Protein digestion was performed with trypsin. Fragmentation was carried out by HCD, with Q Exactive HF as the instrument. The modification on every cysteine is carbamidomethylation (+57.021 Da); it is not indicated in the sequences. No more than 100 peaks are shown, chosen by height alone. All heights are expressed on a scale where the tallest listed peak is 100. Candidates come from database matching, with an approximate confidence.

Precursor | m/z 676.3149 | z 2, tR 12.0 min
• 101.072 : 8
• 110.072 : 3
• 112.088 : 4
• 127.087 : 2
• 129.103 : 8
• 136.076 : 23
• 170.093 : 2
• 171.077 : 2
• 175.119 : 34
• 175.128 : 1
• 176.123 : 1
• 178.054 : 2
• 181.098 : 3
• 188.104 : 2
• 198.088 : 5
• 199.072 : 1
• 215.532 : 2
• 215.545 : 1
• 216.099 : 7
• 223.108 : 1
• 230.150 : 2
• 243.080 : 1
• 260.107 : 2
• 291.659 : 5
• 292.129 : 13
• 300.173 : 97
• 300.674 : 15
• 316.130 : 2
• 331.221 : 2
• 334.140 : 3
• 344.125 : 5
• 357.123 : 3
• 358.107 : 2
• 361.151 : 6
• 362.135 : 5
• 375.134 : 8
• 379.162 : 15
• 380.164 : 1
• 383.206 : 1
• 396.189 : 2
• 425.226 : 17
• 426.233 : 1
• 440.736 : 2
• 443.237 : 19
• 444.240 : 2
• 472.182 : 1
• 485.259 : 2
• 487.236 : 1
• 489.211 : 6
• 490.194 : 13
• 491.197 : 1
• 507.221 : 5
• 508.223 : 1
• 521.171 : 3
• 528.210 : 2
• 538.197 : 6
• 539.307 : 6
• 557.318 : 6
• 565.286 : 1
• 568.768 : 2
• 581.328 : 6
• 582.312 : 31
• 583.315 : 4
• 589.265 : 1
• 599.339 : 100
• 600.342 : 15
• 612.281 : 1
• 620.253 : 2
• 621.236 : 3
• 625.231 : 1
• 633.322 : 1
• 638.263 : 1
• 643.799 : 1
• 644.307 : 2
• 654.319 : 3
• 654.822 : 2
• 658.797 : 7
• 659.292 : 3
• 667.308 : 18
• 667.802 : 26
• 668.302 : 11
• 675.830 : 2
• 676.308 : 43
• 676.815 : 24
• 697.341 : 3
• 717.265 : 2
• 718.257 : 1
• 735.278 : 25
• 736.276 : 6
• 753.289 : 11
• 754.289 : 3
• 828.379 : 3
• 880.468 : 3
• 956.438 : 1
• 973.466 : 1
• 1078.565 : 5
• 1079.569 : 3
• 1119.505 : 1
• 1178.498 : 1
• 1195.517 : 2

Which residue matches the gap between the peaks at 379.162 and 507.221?
A gap of 128.059 fits glutamine (Q), residue mass 128.059.

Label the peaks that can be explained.
y1+ +R at 175.119 | y2+ +R at 331.221 | y5+ +PGN at 599.339 | y5++ at 300.173 | y8+ +QMD at 973.466 | y8++ at 487.236 | y9++ +Y at 568.768 | y10++ +S at 612.281 | b2+ +QS at 216.099 | b3+ +Y at 379.162 | b4+ +Q at 507.221 | b5+ +M at 638.263 | b6+ +D at 753.289 | y4-NH3+ at 485.259 | y5-NH3+ at 582.312 | y5-NH3++ at 291.659 | y6-NH3+ at 697.341 | y7-NH3+ at 828.379 | y8-NH3+ at 956.438 | y9-NH3+ at 1119.505 | b2-H2O+ at 198.088 | b2-NH3+ at 199.072 | b3-H2O+ at 361.151 | b3-NH3+ at 362.135 | b4-H2O+ at 489.211 | b4-NH3+ at 490.194 | b5-H2O+ at 620.253 | b5-NH3+ at 621.236 | b6-H2O+ at 735.278 | a1+ at 101.072 | a2+ at 188.104 | p-H2O++ at 667.308 | p-NH3++ at 667.802 | int. QM at 260.107 | int. YQ at 292.129 | int. QMD at 375.134 | int. PGNR at 425.226 | int. YQMD at 538.197 | imm R-NH3 at 112.088 | imm Y at 136.076 | y1+ M+1 at 176.123 | y5++ M+1 at 300.674 | b3+ M+1 at 380.164 | int. PGNR M+1 at 426.233 | b4-NH3+ M+1 at 491.197 | b4+ M+1 at 508.223 | y5-NH3+ M+1 at 583.315 | y5+ M+1 at 600.342 | p-NH3++ M+1 at 668.302 | b6-H2O+ M+1 at 736.276 | b6+ M+1 at 754.289

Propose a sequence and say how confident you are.
QSYQMDPGNRR (prob. 0.99)

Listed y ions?
y1, y2, y5, y8, y9 and y10.

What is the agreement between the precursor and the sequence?
We calculate m/z 676.3122, so the error is +4.0 ppm.

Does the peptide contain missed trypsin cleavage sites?
1 skipped, after R10.